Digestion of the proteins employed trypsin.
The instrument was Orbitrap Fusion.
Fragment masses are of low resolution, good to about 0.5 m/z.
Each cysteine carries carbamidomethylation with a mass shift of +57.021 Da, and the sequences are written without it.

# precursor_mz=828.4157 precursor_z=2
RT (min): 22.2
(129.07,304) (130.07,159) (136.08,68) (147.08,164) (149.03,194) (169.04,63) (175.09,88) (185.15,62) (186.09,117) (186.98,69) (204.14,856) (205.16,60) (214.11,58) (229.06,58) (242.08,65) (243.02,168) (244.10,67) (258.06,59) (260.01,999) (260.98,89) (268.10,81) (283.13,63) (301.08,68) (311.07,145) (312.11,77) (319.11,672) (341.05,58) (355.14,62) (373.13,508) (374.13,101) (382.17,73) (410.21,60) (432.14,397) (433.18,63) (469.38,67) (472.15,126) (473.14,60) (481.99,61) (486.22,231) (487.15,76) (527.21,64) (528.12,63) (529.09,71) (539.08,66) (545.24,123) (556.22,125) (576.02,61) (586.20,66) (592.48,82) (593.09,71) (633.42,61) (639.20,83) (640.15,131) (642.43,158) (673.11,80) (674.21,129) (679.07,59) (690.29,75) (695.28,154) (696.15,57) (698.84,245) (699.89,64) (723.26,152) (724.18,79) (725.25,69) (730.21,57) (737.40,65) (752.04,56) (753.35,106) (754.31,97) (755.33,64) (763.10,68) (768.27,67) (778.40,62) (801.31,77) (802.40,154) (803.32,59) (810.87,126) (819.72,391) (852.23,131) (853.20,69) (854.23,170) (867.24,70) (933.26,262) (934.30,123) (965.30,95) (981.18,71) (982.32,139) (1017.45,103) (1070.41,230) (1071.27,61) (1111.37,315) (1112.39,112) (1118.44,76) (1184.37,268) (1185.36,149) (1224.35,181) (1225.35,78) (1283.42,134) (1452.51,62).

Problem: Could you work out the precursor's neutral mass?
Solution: In daltons, 1654.817, from (m/z − 1.00728) × 2.

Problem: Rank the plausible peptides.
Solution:
1. MQIVNHMQEIIDGK, very strong

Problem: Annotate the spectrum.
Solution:
m/z 129.07: y1-H2O
m/z 147.08: y1
m/z 186.09: y2-H2O
m/z 204.14: y2
m/z 242.08: b2-H2O
m/z 243.02: b2-NH3
m/z 260.01: b2
m/z 301.08: y3-H2O
m/z 319.11: y3
m/z 355.14: b3-H2O
m/z 373.13: b3
m/z 374.13: b3 isotope
m/z 432.14: y4
m/z 433.18: y4 isotope
m/z 472.15: b4
m/z 545.24: y5
m/z 556.22: b9++
m/z 586.20: b5
m/z 642.43: y11++
m/z 674.21: y6
m/z 695.28: a6
m/z 698.84: y12++
m/z 723.26: b6
m/z 724.18: b6 isotope
m/z 802.40: y7
m/z 803.32: y7 isotope
m/z 819.72: prec-H2O++
m/z 854.23: b7
m/z 933.26: y8
m/z 934.30: y8 isotope
m/z 965.30: b8-NH3
m/z 982.32: b8
m/z 1070.41: y9
m/z 1071.27: y9 isotope
m/z 1111.37: b9
m/z 1112.39: b9 isotope
m/z 1184.37: y10
m/z 1185.36: y10 isotope
m/z 1224.35: b10
m/z 1225.35: b10 isotope
m/z 1283.42: y11
m/z 1452.51: b12

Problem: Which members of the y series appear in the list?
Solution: y1, y2, y3, y4, y5, y6, y7, y8, y9, y10, y11 and y12.